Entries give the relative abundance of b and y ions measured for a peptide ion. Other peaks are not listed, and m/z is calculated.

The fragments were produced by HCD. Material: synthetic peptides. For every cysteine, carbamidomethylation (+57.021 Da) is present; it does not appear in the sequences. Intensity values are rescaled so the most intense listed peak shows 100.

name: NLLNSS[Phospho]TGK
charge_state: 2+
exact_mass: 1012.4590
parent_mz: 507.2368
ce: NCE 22
Mz: [147.113, 204.134, 228.134, 305.182, 341.218, 393.673, 450.215, 455.261, 472.180, 559.212, 673.255, 786.339, 899.423]
intensity: [3, 1, 51, 2, 23, 2, 7, 3, 3, 6, 47, 100, 2]
annotation: ["y(1)", "y(2)", "b(2)", "y(3)", "b(3)", "y(7)(2+)", "y(8)(2+)", "b(4)", "y(4)", "y(5)", "y(6)", "y(7)", "y(8)"]

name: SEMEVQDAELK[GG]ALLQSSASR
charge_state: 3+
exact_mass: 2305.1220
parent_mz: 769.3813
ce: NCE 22
Mz: [217.082, 262.151, 348.122, 374.701, 420.220, 477.165, 507.252, 576.233, 587.831, 635.311, 644.373, 687.814, 704.292, 723.332, 748.395, 779.875, 801.926, 836.417, 865.955, 900.446, 915.489, 932.516, 980.011, 987.478, 1045.531]
intensity: [48, 7, 23, 13, 9, 24, 30, 24, 13, 65, 11, 9, 10, 35, 73, 25, 34, 26, 68, 12, 68, 19, 60, 10, 100]
annotation: ["b(2)", "y(2)", "b(3)", "y(7)(2+)", "y(4)", "b(4)", "y(5)", "b(5)", "y(10)(2+)", "y(6)", "y(11)(2+)", "b(11)(2+)", "b(6)", "b(12)(2+)", "y(7)", "b(13)(2+)", "y(14)(2+)", "b(14)(2+)", "y(15)(2+)", "b(15)(2+)", "y(16)(2+)", "y(9)", "y(17)(2+)", "b(17)(2+)", "y(18)(2+)"]

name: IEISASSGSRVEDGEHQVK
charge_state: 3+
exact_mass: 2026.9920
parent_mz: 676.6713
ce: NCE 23
Mz: [243.134, 356.218, 443.250, 514.287, 608.812, 670.831, 697.363, 714.347, 757.863, 793.382, 812.390, 827.887, 836.898, 893.440, 957.961]
intensity: [57, 9, 3, 3, 2, 7, 3, 9, 26, 23, 2, 3, 68, 100, 18]
annotation: ["b(2)", "b(3)", "b(4)", "b(5)", "b(12)(2+)", "y(12)(2+)", "y(6)", "y(13)(2+)", "y(14)(2+)", "y(15)(2+)", "y(7)", "b(16)(2+)", "y(16)(2+)", "y(17)(2+)", "y(18)(2+)"]

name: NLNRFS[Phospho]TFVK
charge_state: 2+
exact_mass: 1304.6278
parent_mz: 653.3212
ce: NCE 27
Mz: [147.113, 228.134, 246.181, 393.250, 494.297, 498.278, 530.734, 539.758, 661.296, 812.345, 913.393, 1060.461, 1078.508, 1159.530]
intensity: [100, 13, 48, 14, 25, 16, 6, 8, 14, 7, 8, 33, 14, 67]
annotation: ["y(1)", "b(2)", "y(2)", "y(3)", "y(4)", "b(4)", "b(8)(2+)", "y(8)(2+)", "y(5)", "b(6)", "b(7)", "b(8)", "y(8)", "b(9)"]

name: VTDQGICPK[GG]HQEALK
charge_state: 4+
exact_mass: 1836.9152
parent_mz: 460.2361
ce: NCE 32
Mz: [147.113, 201.123, 260.197, 316.150, 331.234, 363.201, 408.877, 444.209, 460.277, 484.270, 501.230, 532.796, 580.290, 588.335, 612.811, 669.353, 697.864, 725.394, 761.893, 819.407, 1064.585, 1224.615]
intensity: [42, 17, 17, 3, 15, 4, 4, 3, 50, 8, 24, 100, 4, 16, 83, 11, 63, 37, 8, 11, 32, 9]
annotation: ["y(1)", "b(2)", "y(2)", "b(3)", "y(3)", "y(6)(2+)", "y(9)(3+)", "b(4)", "y(4)", "y(7)(2+)", "b(5)", "y(8)(2+)", "y(14)(3+)", "y(5)", "y(9)(2+)", "y(10)(2+)", "y(11)(2+)", "y(6)", "y(12)(2+)", "y(13)(2+)", "y(8)", "y(9)"]